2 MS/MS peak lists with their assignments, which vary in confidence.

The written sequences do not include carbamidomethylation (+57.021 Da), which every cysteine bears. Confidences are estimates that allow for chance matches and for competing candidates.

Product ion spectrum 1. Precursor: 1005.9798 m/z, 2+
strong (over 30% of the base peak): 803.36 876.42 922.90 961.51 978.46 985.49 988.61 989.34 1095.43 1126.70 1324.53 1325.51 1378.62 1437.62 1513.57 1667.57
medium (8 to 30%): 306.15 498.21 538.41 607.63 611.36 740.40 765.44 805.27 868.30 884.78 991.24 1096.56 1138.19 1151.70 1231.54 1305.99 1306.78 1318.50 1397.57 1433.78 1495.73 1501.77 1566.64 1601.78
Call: no peptide assigned

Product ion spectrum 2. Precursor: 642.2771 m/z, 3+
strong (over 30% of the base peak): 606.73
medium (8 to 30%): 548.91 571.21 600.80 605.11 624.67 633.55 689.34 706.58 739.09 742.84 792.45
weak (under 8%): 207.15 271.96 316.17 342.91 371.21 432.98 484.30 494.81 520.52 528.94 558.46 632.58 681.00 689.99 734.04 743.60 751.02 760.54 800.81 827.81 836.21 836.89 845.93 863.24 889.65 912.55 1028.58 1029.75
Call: unidentified

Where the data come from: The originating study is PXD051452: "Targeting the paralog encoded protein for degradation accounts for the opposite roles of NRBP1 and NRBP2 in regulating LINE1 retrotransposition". The sample comes from Homo sapiens. CHAPS lysis, anti-NRBP1/2 or IgG immunoprecipitation on Protein G Dynabeads, 4–12% Bis-Tris gel, in-gel trypsin digestion; nanoLC C18 on LTQ Orbitrap XL (TOP5) or Orbitrap Elite (TOP25), data-dependent acquisition. Protease: trypsin. Expect fragment mass errors of up to 0.5 m/z.